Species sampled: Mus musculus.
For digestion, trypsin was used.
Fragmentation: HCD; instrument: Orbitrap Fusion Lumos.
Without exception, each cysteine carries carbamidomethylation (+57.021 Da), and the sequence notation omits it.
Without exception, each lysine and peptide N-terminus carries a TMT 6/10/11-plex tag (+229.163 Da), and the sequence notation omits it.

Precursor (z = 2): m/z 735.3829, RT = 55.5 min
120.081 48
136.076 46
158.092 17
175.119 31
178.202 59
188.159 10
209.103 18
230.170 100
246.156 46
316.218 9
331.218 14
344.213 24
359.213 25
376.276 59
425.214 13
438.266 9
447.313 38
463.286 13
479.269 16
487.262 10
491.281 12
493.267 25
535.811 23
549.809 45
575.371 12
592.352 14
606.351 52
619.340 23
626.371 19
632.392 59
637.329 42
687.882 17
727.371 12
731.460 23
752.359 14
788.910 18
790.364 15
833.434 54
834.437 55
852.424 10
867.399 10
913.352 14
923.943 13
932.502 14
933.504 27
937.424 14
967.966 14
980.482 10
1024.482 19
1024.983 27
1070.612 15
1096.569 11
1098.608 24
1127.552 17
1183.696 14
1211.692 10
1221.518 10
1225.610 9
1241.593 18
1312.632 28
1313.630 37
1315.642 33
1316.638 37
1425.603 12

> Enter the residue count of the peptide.
Peptide length = 10 residues.

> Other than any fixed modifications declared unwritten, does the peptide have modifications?
No modifications to list.

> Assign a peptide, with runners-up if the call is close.
NFQVDVYEAR
Estimated probability: 99%

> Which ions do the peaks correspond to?
120.081: imm F
136.076: imm Y
158.092: y1-17
175.119: y1
230.170: tag ion
246.156: y2
316.218: a1
344.213: b1
463.286: a2
491.281: b2
619.340: b3
637.329: y5
752.359: y6
833.434: b5
834.437: b5 13C
932.502: b6

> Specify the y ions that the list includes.
y1, y2, y5 and y6.

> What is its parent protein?
Kynurenine 3-monooxygenase (Kmo, Q91WN4), residues 31 to 40.

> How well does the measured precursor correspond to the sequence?
The error is -0.1 ppm, given a calculated m/z of 735.3829.

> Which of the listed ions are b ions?
b1, b2, b3, b5 and b6.